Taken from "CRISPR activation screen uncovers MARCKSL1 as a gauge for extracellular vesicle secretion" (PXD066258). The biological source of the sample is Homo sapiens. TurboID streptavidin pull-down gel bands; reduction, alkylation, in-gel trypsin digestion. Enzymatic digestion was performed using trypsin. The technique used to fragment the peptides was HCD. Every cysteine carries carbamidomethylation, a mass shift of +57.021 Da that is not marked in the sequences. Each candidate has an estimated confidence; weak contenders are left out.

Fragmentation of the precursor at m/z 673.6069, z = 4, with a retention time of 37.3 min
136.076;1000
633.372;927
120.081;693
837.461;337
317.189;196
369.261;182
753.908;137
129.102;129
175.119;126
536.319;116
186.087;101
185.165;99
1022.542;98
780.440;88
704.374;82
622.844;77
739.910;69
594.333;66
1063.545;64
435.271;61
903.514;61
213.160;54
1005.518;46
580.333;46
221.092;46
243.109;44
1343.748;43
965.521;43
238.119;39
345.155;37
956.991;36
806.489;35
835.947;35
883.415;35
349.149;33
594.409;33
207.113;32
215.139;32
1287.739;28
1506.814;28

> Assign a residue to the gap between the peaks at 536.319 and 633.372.
A gap of 97.053 fits proline (P), residue mass 97.053.

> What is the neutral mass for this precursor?
Evaluating 4 × (m/z − 1.00728) gives 2690.398 Da.

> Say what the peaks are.
120.08 -> F immonium | 136.08 -> Y immonium | 175.12 -> y1 | 185.17 -> a2 | 186.09 -> int. GQ | 213.16 -> b2 | 221.09 -> int. GY | 243.11 -> int. GQG | 317.19 -> y5++ | 349.15 -> int. YGQ | 369.26 -> b3 | 435.27 -> y3 | 536.32 -> y4 | 594.33 -> b10++ | 594.41 -> b5 | 633.37 -> y5 | 753.91 -> b13++ | 780.44 -> y6 | 806.49 -> b7 | 837.46 -> y7 | 965.52 -> y8 | 1005.52 -> y9-NH3 | 1022.54 -> y9 | 1343.75 -> b12 | 1506.81 -> b13

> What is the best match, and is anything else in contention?
#1 VIRPKPDYFAVGYYGQGFPTFLR | 98%

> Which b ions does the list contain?
b2, b3, b5, b7, b10, b12 and b13.

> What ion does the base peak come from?
That's Y immonium at m/z 136.076, in other words the immonium ion of tyrosine.

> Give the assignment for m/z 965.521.
The identity of the m/z 965.521 peak is y8: the last 8 residues (QGFPTFLR), charge 1+.

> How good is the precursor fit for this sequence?
Using the theoretical m/z of 673.6075, one obtains an error of -0.9 ppm.